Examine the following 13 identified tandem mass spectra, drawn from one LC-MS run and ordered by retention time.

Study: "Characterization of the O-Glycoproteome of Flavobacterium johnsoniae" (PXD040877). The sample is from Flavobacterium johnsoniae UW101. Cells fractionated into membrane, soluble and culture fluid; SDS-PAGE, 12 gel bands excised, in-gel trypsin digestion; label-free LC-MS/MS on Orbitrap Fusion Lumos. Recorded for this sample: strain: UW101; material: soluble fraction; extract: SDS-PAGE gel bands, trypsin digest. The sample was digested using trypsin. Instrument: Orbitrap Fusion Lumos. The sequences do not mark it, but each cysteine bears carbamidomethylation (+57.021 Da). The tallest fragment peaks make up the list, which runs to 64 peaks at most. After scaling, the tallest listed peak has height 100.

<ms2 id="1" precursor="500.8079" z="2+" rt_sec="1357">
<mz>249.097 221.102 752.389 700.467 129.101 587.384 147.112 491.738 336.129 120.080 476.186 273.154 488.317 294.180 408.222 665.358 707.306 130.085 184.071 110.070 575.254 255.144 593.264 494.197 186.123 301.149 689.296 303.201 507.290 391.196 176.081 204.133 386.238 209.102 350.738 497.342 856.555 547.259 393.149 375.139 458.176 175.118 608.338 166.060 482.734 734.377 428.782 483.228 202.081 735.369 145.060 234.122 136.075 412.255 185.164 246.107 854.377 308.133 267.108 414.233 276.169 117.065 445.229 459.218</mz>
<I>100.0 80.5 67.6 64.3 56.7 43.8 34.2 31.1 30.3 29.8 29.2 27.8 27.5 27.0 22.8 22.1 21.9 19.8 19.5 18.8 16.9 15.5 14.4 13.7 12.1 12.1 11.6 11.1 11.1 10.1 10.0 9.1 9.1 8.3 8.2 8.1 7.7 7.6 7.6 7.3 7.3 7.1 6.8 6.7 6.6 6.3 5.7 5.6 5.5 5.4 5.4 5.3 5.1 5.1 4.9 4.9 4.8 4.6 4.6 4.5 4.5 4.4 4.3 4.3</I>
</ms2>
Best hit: KDGLVSILR (confidence 0.85) / KGDLVSILR (confidence 0.05)
These differ by one swap of neighbours.
Interpreted peaks (top candidate): 175.118 y1, 488.317 y4, 587.384 y5, 700.467 y6, 350.738 y6(2+), 301.149 b3, 414.233 b4, 273.154 a3, 386.238 a4

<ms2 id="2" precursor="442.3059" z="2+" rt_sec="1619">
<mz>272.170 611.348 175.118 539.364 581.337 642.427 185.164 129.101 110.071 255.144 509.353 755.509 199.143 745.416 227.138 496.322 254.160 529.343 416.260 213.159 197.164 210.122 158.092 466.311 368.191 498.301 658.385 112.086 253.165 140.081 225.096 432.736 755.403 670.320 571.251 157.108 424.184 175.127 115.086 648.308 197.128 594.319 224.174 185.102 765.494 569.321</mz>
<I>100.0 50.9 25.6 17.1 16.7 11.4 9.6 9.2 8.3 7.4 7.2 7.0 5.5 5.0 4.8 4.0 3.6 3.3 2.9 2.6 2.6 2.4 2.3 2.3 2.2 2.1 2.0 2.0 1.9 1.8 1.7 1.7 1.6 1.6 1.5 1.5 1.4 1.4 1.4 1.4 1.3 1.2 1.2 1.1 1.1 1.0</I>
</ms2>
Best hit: KLLLLQR (confidence 0.99)
Interpreted peaks: 175.118 y1, 416.260 y3, 529.343 y4, 642.427 y5, 755.509 y6, 157.108 y1-H2O, 158.092 y1-NH3, 224.174 b2-H2O, 112.086 immonium R-NH3

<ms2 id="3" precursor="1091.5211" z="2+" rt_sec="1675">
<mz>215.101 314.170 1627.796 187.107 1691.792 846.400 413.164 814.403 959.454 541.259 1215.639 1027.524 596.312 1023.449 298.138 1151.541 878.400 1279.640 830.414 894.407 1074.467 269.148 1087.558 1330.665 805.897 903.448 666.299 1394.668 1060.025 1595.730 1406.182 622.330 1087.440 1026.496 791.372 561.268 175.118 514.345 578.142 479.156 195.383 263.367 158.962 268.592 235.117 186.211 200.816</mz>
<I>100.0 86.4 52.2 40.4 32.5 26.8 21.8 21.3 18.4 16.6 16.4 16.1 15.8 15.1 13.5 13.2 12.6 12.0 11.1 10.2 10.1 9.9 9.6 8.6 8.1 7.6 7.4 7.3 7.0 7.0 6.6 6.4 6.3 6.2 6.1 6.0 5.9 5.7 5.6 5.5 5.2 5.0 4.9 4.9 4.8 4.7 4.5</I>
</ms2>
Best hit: DVVLPAEDKKEEVM(+15.99)FM(+15.99)NR (confidence 0.90)
Interpreted peaks: 175.118 y1, 1087.440 y8, 878.400 y14(2+), 215.101 b2, 314.170 b3, 666.299 y5-CH4SO, 894.407 y7-CH4SO, 1023.449 y8-CH4SO, 1151.541 y9-CH4SO, 1279.640 y10-CH4SO, 1394.668 y11-CH4SO, 1691.792 y14-CH4SO, 846.400 y14-CH4SO(2+), 187.107 a2, 298.138 PAE internal, 413.164 PAED internal, 541.259 PAEDK internal

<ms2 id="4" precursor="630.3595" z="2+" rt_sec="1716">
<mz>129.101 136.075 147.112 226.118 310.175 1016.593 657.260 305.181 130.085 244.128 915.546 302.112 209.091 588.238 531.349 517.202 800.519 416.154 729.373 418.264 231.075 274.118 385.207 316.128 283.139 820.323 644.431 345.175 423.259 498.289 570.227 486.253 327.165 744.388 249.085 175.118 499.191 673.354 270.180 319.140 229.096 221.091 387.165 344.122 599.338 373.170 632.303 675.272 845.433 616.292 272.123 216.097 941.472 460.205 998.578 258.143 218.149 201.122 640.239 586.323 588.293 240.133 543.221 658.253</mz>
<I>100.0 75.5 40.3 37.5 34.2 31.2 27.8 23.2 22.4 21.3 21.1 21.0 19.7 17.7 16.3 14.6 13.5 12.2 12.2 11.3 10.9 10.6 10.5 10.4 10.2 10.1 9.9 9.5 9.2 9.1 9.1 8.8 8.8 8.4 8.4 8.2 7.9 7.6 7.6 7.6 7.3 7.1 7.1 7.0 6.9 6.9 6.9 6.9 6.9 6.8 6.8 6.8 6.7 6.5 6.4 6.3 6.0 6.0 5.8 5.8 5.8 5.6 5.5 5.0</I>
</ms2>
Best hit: DKTDGVIIISAK (confidence 0.99)
Interpreted peaks: 147.112 y1, 218.149 y2, 305.181 y3, 418.264 y4, 531.349 y5, 644.431 y6, 800.519 y8, 915.546 y9, 1016.593 y10, 244.128 b2, 345.175 b3, 460.205 b4, 616.292 b6, 729.373 b7, 129.101 y1-H2O, 130.085 y1-NH3, 201.122 y2-NH3, 998.578 y10-H2O, 226.118 b2-H2O, 327.165 b3-H2O, 588.293 a6, 270.180 GVI internal, 272.123 DGV internal, 373.170 TDGV internal, 385.207 DGVI internal

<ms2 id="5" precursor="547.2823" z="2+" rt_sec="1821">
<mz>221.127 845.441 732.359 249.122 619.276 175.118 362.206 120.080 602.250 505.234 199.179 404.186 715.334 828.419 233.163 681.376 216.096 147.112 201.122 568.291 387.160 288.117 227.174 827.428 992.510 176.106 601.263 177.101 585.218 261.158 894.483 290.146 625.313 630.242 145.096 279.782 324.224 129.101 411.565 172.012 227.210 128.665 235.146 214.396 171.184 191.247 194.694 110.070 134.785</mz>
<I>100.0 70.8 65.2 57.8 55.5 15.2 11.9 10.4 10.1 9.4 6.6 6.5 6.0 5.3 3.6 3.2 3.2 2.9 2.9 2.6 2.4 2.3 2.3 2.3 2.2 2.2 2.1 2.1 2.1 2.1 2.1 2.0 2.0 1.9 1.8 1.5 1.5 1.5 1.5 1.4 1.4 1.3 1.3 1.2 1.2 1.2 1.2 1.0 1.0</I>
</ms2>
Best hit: TFLLNTNDR (confidence 0.99)
Interpreted peaks: 175.118 y1, 290.146 y2, 404.186 y3, 505.234 y4, 619.276 y5, 732.359 y6, 845.441 y7, 992.510 y8, 249.122 b2, 362.206 b3, 387.160 y3-NH3, 601.263 y5-H2O, 602.250 y5-NH3, 715.334 y6-NH3, 827.428 y7-H2O, 828.419 y7-NH3, 221.127 a2, 199.179 LL-CO internal, 216.096 NT internal, 227.174 LL internal, 233.163 FL-CO internal, 261.158 FL internal, 120.080 immonium F

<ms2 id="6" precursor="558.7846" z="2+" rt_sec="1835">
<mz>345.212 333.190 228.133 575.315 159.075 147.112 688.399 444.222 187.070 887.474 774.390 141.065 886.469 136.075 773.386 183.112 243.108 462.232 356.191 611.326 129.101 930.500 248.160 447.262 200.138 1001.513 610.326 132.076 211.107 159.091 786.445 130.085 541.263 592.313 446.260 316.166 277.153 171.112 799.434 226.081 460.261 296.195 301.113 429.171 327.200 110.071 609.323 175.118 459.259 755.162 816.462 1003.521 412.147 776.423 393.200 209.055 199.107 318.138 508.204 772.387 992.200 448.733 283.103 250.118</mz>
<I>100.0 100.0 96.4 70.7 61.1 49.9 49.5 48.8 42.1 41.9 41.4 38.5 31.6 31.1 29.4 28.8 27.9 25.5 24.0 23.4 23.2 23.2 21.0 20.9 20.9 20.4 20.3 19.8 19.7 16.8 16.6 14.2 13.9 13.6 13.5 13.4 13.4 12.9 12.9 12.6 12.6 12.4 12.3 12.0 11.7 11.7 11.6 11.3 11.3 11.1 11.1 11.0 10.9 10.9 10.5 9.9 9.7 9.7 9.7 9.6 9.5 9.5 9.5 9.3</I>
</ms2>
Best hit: GENQIIEWK (confidence 0.99)
Interpreted peaks: 147.112 y1, 333.190 y2, 462.232 y3, 575.315 y4, 688.399 y5, 816.462 y6, 930.500 y7, 187.070 b2, 301.113 b3, 429.171 b4, 129.101 y1-H2O, 130.085 y1-NH3, 316.166 y2-NH3, 444.222 y3-H2O, 799.434 y6-NH3, 283.103 b3-H2O, 412.147 b4-NH3, 159.075 a2, 356.191 NQI internal, 159.091 immonium W

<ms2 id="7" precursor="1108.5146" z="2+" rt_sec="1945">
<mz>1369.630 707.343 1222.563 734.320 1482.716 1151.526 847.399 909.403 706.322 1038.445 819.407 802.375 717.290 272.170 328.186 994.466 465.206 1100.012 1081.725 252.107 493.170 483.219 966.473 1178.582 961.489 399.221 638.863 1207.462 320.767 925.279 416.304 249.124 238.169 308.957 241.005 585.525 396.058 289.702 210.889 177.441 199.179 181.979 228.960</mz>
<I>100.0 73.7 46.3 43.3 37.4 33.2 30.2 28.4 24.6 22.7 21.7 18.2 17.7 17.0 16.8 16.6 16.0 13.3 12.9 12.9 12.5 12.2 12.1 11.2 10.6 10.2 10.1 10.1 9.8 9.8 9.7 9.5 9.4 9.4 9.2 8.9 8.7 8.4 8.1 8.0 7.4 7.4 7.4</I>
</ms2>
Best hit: (-17.03)-QNKENHIFALESDSGGFSPR (confidence 0.90)
Interpreted peaks: 272.170 y2, 707.343 y7, 909.403 y9, 1038.445 y10, 1151.526 y11, 1222.563 y12, 1369.630 y13, 1482.716 y14, 483.219 b4, 734.320 b6, 847.399 b7, 994.466 b8, 1178.582 b10, 465.206 b4-H2O, 717.290 b6-NH3, 706.322 a6, 819.407 a7, 966.473 a8, 1100.012 precursor-NH3(2+), 252.107 NH internal

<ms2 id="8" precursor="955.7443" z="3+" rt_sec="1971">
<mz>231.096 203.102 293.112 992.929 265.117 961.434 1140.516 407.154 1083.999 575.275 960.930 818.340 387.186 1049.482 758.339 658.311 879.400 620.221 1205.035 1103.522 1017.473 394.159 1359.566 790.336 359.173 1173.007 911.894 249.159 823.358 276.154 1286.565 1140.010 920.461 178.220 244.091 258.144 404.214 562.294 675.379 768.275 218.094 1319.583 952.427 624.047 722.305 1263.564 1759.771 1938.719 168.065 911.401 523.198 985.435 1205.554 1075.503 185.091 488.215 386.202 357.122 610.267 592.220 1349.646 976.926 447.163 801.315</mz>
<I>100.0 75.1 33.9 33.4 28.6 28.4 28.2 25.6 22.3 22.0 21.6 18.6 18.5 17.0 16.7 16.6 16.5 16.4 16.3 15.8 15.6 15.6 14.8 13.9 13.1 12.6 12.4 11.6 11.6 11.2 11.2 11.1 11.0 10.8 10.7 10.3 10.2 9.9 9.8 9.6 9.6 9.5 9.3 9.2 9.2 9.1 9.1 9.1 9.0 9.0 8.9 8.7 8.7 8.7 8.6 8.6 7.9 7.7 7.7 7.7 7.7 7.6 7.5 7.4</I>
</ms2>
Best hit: TEYENMLYLERPGCNLCM(+15.99)GNQEK (confidence 0.99)
Interpreted peaks: 276.154 y2, 404.214 y3, 575.275 y5, 722.305 y6, 790.336 y13(2+), 911.401 y15(2+), 992.929 y16(2+), 1049.482 y17(2+), 231.096 b2, 394.159 b3, 523.198 b4, 768.275 b6, 1286.565 b10, 258.144 y2-H2O, 386.202 y3-H2O, 387.186 y3-NH3, 658.311 y6-CH4SO, 818.340 y7-CH4SO, 1359.566 y12-CH4SO, 758.339 y13-CH4SO(2+), 879.400 y15-CH4SO(2+), 960.930 y16-CH4SO(2+), 1017.473 y17-CH4SO(2+), 620.221 b5-NH3, 203.102 a2, 359.173 NML internal, 407.154 YEN internal, 447.163 M(+15.99)GNQ internal, 488.215 ENML internal, 562.294 YLER internal, 911.894 y15(2+)+i, 961.434 y16-CH4SO(2+)+i

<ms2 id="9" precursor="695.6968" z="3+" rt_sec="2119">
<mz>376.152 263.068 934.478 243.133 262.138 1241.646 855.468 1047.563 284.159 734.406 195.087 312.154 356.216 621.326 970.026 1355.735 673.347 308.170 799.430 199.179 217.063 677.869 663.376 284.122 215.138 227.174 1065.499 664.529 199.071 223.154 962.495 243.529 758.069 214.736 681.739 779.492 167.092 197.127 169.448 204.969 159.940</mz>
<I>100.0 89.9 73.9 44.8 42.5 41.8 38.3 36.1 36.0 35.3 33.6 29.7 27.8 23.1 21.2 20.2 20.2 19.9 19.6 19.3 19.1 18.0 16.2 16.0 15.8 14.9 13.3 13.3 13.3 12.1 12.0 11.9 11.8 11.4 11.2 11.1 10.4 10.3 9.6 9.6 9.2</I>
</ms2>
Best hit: M(+15.99)DILELLGHIGKTEEKDK (confidence 0.90)
Interpreted peaks: 262.138 y2, 934.478 y8, 1047.563 y9, 1241.646 y11, 621.326 y11(2+), 677.869 y12(2+), 734.406 y13(2+), 855.468 y15(2+), 263.068 b2, 376.152 b3, 199.071 b2-CH4SO, 312.154 b3-CH4SO, 167.092 GH-CO internal, 195.087 GH internal, 199.179 IL-CO internal, 215.138 LE-CO internal, 227.174 IL internal, 243.133 LE internal, 308.170 LGH internal, 356.216 ILE internal

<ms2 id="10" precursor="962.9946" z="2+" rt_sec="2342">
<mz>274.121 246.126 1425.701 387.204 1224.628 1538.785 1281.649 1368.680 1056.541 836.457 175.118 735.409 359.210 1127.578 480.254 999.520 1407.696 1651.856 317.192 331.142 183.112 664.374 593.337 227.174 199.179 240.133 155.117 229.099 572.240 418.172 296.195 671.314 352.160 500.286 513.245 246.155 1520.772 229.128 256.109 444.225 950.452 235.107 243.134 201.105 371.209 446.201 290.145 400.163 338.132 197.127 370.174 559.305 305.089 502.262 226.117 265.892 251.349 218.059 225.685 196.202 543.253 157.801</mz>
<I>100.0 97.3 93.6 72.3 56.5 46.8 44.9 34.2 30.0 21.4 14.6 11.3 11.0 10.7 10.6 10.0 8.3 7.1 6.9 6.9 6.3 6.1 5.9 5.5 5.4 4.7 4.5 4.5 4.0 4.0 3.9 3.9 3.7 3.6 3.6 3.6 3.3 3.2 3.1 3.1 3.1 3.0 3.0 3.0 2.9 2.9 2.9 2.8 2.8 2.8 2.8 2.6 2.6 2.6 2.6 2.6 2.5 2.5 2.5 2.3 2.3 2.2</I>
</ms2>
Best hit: CLIIGSGPAGYTAAIYAAR (confidence 0.99)
Interpreted peaks: 175.118 y1, 246.155 y2, 317.192 y3, 480.254 y4, 593.337 y5, 664.374 y6, 735.409 y7, 836.457 y8, 999.520 y9, 1056.541 y10, 1127.578 y11, 1224.628 y12, 1281.649 y13, 1368.680 y14, 1425.701 y15, 1538.785 y16, 1651.856 y17, 274.121 b2, 387.204 b3, 500.286 b4, 229.128 y2-NH3, 1407.696 y15-H2O, 1520.772 y16-H2O, 256.109 b2-H2O, 246.126 a2, 359.210 a3, 199.179 LI-CO internal, 226.117 GPA internal, 227.174 LI internal, 235.107 YA internal

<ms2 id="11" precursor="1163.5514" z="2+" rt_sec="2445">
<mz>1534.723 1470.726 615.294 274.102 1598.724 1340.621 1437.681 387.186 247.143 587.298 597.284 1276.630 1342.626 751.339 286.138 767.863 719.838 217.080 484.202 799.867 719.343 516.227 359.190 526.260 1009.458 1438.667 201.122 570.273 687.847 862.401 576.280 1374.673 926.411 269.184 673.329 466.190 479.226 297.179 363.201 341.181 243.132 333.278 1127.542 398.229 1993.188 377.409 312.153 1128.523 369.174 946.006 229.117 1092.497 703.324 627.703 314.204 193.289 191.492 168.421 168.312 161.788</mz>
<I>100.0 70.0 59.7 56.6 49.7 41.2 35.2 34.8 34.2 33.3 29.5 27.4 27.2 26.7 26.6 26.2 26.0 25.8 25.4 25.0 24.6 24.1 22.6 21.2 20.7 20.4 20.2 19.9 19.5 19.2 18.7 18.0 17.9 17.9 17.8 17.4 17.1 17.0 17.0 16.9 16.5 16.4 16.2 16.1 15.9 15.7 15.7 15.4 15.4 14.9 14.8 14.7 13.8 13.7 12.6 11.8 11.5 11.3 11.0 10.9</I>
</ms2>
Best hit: EVTDGLLPPPAYFSM(+15.99)NVAM(+15.99)NK (confidence 0.90)
Interpreted peaks: 479.226 y4, 751.339 y13(2+), 1598.724 y14, 799.867 y14(2+), 229.117 b2, 615.294 b6, 862.401 y8-CH4SO, 1340.621 y12-CH4SO, 1437.681 y13-CH4SO, 719.343 y13-CH4SO(2+), 1534.723 y14-CH4SO, 767.863 y14-CH4SO(2+), 312.153 b3-H2O, 484.202 b5-H2O, 597.284 b6-H2O, 201.122 a2, 587.298 a6, 274.102 TDG internal, 286.138 DGL internal, 363.201 PPPA internal, 387.186 TDGL internal, 526.260 PPPAY internal, 576.280 PPAYF internal, 673.329 PPPAYF internal, 719.838 y13-CH4SO(2+)+i

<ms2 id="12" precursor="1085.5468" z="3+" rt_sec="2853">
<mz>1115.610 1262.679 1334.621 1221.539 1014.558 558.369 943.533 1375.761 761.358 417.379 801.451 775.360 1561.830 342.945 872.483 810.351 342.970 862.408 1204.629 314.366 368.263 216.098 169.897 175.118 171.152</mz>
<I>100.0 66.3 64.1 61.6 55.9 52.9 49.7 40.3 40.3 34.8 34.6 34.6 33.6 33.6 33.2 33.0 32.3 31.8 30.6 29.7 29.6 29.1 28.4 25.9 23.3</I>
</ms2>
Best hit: MIQIYNTTEEINTAAADLFTAAAQDAIAKR (confidence 0.90)
Interpreted peaks: 175.118 y1, 558.369 y5, 801.451 y7, 872.483 y8, 943.533 y9, 1014.558 y10, 1115.610 y11, 1262.679 y12, 1375.761 y13, 1561.830 y15, 216.098 NT internal

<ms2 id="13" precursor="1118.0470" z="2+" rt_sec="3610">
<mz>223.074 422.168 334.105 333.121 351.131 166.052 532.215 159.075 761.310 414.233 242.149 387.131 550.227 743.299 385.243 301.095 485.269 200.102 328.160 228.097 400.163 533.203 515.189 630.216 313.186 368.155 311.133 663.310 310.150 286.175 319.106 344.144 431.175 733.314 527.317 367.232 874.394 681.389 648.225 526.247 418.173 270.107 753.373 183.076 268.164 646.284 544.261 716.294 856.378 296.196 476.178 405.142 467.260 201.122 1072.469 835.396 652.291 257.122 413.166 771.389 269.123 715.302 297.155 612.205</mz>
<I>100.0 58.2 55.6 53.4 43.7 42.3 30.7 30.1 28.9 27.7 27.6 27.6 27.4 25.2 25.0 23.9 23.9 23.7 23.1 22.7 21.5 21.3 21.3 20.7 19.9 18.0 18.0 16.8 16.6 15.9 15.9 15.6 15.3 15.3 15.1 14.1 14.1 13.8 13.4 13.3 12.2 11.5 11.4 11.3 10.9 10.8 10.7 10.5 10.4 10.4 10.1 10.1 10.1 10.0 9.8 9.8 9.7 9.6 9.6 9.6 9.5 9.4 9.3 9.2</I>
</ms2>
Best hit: GCTVDDIINTVVITAIQAQGM(+15.99) (confidence 0.99)
Interpreted peaks: 166.052 y1, 223.074 y2, 351.131 y3, 422.168 y4, 550.227 y5, 663.310 y6, 835.396 y8, 319.106 b3, 418.173 b4, 533.203 b5, 648.225 b6, 761.310 b7, 874.394 b8, 159.075 y2-CH4SO, 333.121 y3-H2O, 334.105 y3-NH3, 405.142 y4-NH3, 646.284 y6-NH3, 301.095 b3-H2O, 400.163 b4-H2O, 515.189 b5-H2O, 630.216 b6-H2O, 743.299 b7-H2O, 856.378 b8-H2O, 733.314 a7, 200.102 QA internal, 201.122 TV internal, 242.149 IQ internal, 257.122 AQG internal, 268.164 ITA-H2O internal, 286.175 ITA internal, 313.186 AIQ internal, 328.160 QAQ internal, 344.144 DDI internal, 385.243 VITA internal, 414.233 NTVV internal, 431.175 TVDD internal, 476.178 CTVD internal